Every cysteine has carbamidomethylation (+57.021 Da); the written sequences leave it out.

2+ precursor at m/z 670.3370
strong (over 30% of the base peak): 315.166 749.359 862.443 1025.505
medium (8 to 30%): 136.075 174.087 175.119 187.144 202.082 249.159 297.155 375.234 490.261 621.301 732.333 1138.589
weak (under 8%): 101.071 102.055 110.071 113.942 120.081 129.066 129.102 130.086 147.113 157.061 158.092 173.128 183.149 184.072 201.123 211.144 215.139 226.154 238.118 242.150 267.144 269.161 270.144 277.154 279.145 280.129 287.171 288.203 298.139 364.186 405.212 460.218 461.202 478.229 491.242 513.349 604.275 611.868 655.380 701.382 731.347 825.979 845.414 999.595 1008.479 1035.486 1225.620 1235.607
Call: NTVYLQMN(+0.98)SLR [99%]
PTMs: deamidation on N8; Chemical formula: C57H94N16O19S; Mass error: -0.6 ppm; Intensity explained: 73%; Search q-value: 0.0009; From protein: Immunoglobulin alpha-2 heavy chain (P0DOX2); Residues: 76-86
Peak assignments: {"175.119": "y1", "288.203": "y2", "375.234": "y3", "490.261": "y4", "621.301": "y5", "749.359": "y6", "862.443": "y7", "1025.505": "y8", "1225.620": "y10", "315.166": "b3", "478.229": "b4", "158.092": "y1-NH3", "604.275": "y5-NH3", "731.347": "y6-H2O", "732.333": "y6-NH3", "845.414": "y7-NH3", "1008.479": "y8-NH3", "297.155": "b3-H2O", "298.139": "b3-NH3", "460.218": "b4-H2O", "461.202": "b4-NH3", "287.171": "a3", "173.128": "internal-TV-CO", "201.123": "internal-TV", "242.150": "internal-LQ", "249.159": "internal-YL-CO", "277.154": "internal-YL", "364.186": "internal-TVY", "405.212": "internal-YLQ", "101.071": "imm. Q", "136.075": "imm. Y"}

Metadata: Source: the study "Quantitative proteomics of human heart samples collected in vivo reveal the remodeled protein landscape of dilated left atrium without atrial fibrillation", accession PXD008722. Species of origin: Homo sapiens. Conditions of this sample: material: right atrium biopsy; clinical group: mitral valve regurgitation; fraction: 9. Protein digestion was performed with trypsin. For these measurements the instrument was Q Exactive and fragmentation was done by HCD.